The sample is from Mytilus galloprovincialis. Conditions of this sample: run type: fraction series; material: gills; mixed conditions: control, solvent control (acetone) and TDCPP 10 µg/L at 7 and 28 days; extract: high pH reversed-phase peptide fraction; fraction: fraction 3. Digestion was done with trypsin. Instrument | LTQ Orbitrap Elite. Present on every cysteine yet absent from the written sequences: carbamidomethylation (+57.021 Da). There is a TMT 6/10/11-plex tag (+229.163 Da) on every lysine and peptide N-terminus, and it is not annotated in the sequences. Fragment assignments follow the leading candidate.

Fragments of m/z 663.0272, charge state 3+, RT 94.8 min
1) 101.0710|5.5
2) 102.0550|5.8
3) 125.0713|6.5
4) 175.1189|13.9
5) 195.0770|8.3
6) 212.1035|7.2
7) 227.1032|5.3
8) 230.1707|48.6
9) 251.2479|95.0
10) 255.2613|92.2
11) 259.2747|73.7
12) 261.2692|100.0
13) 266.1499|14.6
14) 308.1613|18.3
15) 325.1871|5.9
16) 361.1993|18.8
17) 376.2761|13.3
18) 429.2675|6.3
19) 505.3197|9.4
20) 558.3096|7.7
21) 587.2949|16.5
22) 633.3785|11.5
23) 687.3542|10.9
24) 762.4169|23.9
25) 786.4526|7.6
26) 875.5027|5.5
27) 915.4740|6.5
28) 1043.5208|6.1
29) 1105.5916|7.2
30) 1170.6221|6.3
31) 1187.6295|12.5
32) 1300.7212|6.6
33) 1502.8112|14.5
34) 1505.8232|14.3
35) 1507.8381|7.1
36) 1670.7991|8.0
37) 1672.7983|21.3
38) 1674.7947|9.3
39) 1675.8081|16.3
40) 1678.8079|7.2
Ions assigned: immonium Q 101.0710; immonium E 102.0550; y(1) 175.1189; tag ion 230.1707; y(2) 361.1993; b(2) 429.2675; b(3) 558.3096; y(4) 587.2949; b(4) 687.3542; b(7) 1043.5208; y(7)-NH3 1170.6221; y(7) 1187.6295; y(8) 1300.7212
Possible sequences:
- AQEELNEKPEWR: good, 90%
Backbone bonds with an ion: 8 of 11; Species: Mytilus galloprovincialis; Observed mass: 1986.060 Da; Residues the ladder does not order: A1-Q2, N6-E7, P9-E10